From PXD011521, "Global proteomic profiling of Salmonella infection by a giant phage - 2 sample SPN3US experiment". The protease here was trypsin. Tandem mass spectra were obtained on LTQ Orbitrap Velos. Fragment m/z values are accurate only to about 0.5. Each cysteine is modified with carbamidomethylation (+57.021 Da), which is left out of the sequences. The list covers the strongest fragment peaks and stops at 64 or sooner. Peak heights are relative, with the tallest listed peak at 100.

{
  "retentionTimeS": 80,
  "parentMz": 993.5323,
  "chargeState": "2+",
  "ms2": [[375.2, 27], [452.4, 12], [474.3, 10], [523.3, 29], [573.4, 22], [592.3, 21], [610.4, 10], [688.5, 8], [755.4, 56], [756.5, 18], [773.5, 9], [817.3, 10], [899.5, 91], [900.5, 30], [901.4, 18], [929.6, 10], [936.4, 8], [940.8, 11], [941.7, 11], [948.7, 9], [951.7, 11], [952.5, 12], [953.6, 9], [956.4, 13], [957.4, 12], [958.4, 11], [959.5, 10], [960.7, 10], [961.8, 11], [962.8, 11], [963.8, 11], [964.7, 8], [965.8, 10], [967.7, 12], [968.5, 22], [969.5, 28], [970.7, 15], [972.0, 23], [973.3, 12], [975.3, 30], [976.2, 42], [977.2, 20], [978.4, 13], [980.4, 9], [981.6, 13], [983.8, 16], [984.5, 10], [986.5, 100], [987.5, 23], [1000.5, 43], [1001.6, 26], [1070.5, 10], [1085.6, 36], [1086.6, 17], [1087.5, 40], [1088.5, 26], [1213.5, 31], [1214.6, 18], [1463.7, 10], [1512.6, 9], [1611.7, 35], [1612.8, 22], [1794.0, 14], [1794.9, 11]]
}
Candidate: (+26.02)-VVNIASYQVSPNDVVSIR
Chance of being right: 90%
Calculated mass: 1985.0582 Da
Error: -4.1 ppm
Backbone bonds with an ion: 10 of 17
Order not fixed by the main ion series: V1-I4, P11-D13, S16-R18
Peak assignments:
y3 375.2
b4 452.4
y4 474.3
b5 523.3
y5 573.4
b6-18 592.3
b6 610.4
b7-18 755.4
b7-18+i 756.5
b7 773.5
y8 899.5
y8+i 900.5
b8 901.4
y9-18 968.5
y9-17 969.5
y9-17+i 970.7
y9 986.5
y9+i 987.5
b9 1000.5
b9+i 1001.6
b10-17 1070.5
y10 1085.6
y10+i 1086.6
b10 1087.5
b10+i 1088.5
y11 1213.5
y11+i 1214.6
y13 1463.7
b14 1512.6
b15 1611.7
b15+i 1612.8
b17-18 1794.0